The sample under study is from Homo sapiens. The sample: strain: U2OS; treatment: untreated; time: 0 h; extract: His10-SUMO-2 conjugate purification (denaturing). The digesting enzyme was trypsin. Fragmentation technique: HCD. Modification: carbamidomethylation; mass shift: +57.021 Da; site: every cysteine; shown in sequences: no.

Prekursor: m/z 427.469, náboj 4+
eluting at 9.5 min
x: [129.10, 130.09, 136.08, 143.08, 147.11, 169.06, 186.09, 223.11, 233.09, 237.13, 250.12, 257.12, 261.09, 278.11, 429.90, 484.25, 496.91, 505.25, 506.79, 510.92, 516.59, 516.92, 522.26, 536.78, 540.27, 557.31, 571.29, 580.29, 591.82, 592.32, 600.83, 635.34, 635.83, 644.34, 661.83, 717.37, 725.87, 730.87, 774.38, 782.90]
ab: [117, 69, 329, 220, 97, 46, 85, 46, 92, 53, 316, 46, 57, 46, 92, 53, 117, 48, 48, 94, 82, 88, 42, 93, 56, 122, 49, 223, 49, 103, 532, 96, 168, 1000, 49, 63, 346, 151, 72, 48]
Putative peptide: AANYSSTSTRREHVK
Chance of being right: 99%
Mods: none
Elemental formula: C70H115N25O25
Monoisotopic mass: 1705.8496 Da
Cleavages seen: 7 of 14
Protein match: Transmembrane protein 43 (TMEM43, Q9BTV4)
Position in protein: 2-16
Organism: Homo sapiens
Fragment annotation:
y1	147.11
y8^2	506.79
y9^2	557.31
y10^2	600.83
y11^2	644.34
y11^3	429.90
y12^2	725.87
y12^3	484.25
y13^2	782.90
y13^3	522.26
b2	143.08
b3	257.12
y1-H2O	129.10
y1-NH3	130.09
y10-H2O^2	591.82
y10-NH3^2	592.32
y11-H2O^2	635.34
y11-NH3^2	635.83
y12-NH3^2	717.37
y13-NH3^2	774.38
int AN	186.09
int HV	237.13
int NY-CO	250.12
int NY	278.11
Y immonium	136.08